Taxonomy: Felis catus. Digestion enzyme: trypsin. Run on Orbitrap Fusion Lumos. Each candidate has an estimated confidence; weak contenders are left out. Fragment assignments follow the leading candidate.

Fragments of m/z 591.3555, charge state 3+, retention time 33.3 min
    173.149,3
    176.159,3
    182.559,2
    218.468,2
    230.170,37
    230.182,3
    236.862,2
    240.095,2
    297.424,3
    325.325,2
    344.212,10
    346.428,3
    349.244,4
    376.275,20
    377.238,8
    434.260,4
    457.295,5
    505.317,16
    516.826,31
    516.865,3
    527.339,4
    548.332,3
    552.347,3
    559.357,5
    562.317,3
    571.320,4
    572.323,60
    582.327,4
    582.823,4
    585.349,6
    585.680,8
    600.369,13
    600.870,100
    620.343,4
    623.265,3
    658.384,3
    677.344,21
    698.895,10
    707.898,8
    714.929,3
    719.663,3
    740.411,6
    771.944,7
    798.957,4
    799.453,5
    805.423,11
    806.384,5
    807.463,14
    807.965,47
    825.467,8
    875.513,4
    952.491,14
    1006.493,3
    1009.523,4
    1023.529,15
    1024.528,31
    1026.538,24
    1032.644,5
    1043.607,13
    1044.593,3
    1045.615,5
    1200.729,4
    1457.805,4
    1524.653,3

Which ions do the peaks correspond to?
| m/z | ion |
|---|---|
| 230.170 | tag ion |
| 344.212 | b1 |
| 376.275 | y1 |
| 457.295 | b2 |
| 516.826 | y5(2+) |
| 552.347 | y6(2+) |
| 572.323 | b3 |
| 585.349 | parent-H2O(3+) |
| 585.680 | parent-NH3(3+) |
| 600.870 | y7(2+) |
| 658.384 | y8(2+) |
| 698.895 | b9(2+) |
| 714.929 | y9(2+) |
| 740.411 | b5 |
| 825.467 | int(PAPSK[+229.1629]D) |
| 1032.644 | y5 |
| 1200.729 | y7 |

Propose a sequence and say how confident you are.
{"[+229.1629]-NLDPAPSK[+229.1629]DK[+229.1629]": "99%"}

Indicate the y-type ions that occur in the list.
y1, y5, y6, y7, y8 and y9.

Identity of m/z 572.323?
Identity of m/z 572.323: b3 - the first 3 residues (NLD), charge 1+.

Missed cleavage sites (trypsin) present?
The peptide has 1, after K8.